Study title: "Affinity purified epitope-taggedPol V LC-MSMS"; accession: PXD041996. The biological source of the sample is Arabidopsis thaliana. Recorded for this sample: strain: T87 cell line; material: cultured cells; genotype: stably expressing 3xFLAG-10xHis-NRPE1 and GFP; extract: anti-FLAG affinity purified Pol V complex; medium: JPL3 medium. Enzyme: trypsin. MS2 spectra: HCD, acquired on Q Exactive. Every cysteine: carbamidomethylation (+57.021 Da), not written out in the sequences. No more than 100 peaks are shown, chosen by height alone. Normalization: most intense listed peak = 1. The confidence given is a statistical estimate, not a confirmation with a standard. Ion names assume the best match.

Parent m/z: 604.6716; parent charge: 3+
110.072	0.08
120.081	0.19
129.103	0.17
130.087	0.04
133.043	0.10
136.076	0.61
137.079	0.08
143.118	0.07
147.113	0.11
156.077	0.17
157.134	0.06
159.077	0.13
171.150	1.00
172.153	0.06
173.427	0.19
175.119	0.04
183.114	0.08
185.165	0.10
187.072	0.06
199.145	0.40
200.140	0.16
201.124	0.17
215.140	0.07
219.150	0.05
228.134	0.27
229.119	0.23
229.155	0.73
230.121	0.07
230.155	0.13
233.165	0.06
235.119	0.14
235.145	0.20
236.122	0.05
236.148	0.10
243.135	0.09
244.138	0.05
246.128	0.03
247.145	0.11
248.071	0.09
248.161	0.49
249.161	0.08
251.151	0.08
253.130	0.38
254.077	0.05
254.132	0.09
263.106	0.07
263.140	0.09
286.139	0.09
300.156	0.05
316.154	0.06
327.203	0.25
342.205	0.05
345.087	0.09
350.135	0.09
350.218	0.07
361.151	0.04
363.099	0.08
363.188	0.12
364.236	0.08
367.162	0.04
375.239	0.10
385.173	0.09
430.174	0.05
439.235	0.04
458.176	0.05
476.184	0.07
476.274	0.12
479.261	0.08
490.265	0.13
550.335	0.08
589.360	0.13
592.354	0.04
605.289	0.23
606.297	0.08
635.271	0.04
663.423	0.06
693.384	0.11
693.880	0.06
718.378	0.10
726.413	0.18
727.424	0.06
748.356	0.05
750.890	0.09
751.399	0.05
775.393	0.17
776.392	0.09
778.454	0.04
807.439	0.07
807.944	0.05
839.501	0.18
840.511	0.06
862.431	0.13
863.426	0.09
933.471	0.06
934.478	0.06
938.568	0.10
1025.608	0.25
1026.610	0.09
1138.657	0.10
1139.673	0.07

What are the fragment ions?
147.113 y1 +K, 248.161 y2 +T, 363.188 y3 +D, 476.274 y4 +I, 589.360 y5 +L, 726.413 y6 +H, 839.501 y7 +L, 938.568 y8 +V, 1025.608 y9 +S, 693.384 y12²⁺ +SCL, 750.890 y13²⁺ +D, 807.439 y14²⁺ +I, 199.145 b2 +VV, 129.103 y1-H2O, 130.087 y1-NH3, 171.150 a2, 316.154 int(IDS), 342.205 int(LID), 345.087 int(DSC-H2O), 350.218 int(VLH), 363.099 int(DSC), 364.236 int(LHL), 476.184 int(IDSC), 479.261 int(HLID), 110.072 imm. H, 133.043 imm. C(cam), 172.153 a2 M+1, 693.880 y12²⁺ M+1, 751.399 y13²⁺ M+1, 807.944 y14²⁺ M+1, 840.511 y7 M+1, 1026.610 y9 M+1

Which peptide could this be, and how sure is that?
VVIDSCLSVLHLIDTK (confidence 99%)

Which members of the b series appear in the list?
b2.